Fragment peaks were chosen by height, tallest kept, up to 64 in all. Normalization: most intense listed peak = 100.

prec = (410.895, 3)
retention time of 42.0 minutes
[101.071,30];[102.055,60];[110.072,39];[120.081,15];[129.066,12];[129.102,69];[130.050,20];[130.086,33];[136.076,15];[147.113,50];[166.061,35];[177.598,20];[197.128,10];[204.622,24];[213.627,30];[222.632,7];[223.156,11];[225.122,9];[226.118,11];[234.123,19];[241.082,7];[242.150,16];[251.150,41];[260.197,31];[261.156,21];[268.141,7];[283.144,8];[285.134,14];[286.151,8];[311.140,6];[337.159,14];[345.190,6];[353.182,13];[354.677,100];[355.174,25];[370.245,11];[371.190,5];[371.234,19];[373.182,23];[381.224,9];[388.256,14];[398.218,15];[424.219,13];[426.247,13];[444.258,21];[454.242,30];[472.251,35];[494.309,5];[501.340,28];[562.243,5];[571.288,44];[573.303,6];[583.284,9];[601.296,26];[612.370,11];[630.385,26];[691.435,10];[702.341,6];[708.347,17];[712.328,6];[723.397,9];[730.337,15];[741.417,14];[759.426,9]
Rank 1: ERSVEELQLK
Probability correct: 99%
PTMs: none | Elemental formula: C52H91N15O19 | Monoisotopic mass: 1229.6616 Da | Explained intensity: 49% | Cleavages seen: 8 of 9 | Source protein: CAP-Gly domain-containing linker protein 1 (Clip1, Q922J3) | Precursor neutral mass: 1229.663 Da
Peak labels: 101.071 [imm(Q)]; 102.055 [a1]; 129.102 [y1-H2O]; 130.086 [y1-NH3]; 147.113 [y1]; 260.197 [y2]; 268.141 [b2-H2O]; 286.151 [b2]; 345.190 [a3]; 353.182 [internal ELQ-H2O]; 355.174 [b3-H2O]; 370.245 [y3-H2O]; 371.190 [internal ELQ]; 373.182 [b3]; 388.256 [y3]; 444.258 [a4]; 454.242 [b4-H2O]; 472.251 [b4]; 501.340 [y4]; 573.303 [a5]; 583.284 [b5-H2O]; 601.296 [b5]; 612.370 [y5-H2O]; 630.385 [y5]; 702.341 [a6]; 712.328 [b6-H2O]; 730.337 [b6]; 741.417 [y6-H2O]; 759.426 [y6]

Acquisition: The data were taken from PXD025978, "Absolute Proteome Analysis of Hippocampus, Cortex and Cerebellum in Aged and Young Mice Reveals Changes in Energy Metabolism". Source species: Mus musculus. Conditions of this sample: strain: C57BL/10J; extract: SDS lysate, MED FASP LysC and trypsin digest. Proteins were subjected to digestion with trypsin. Spectra were recorded on Q Exactive HF using HCD fragmentation.